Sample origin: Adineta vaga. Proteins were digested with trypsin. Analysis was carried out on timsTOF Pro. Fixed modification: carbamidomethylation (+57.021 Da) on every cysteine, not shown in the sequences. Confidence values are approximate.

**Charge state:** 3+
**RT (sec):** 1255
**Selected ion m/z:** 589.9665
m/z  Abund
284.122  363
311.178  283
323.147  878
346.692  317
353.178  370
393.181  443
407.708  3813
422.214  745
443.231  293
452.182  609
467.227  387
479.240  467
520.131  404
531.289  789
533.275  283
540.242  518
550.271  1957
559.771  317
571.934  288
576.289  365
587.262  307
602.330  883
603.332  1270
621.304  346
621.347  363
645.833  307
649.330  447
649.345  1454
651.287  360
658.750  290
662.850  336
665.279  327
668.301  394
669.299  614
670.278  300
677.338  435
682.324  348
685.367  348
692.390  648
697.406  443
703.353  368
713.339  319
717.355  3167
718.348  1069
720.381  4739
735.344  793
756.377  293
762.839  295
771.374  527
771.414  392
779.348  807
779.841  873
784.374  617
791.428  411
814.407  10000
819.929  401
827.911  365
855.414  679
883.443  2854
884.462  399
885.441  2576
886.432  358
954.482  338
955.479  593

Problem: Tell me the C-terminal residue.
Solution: Lysine, symbol K.

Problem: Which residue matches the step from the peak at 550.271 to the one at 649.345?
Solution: The match is valine (V): gap 99.074, residue mass 99.068.

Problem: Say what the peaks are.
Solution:
284.122 internal APD
323.147 b3
407.708 y8 2+
422.214 b4
443.231 y9 2+
479.240 internal NHVQ
531.289 y5
540.242 internal PDAQGA
550.271 b5
602.330 y6
621.347 a6
649.345 b6
692.390 a7
703.353 b7-NH3
717.355 y7
720.381 b7
814.407 y8
883.443 b8
885.441 y9
954.482 b9

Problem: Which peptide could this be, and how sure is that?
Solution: ANHVQVAYAPDAQGAQK (almost certain, 99%)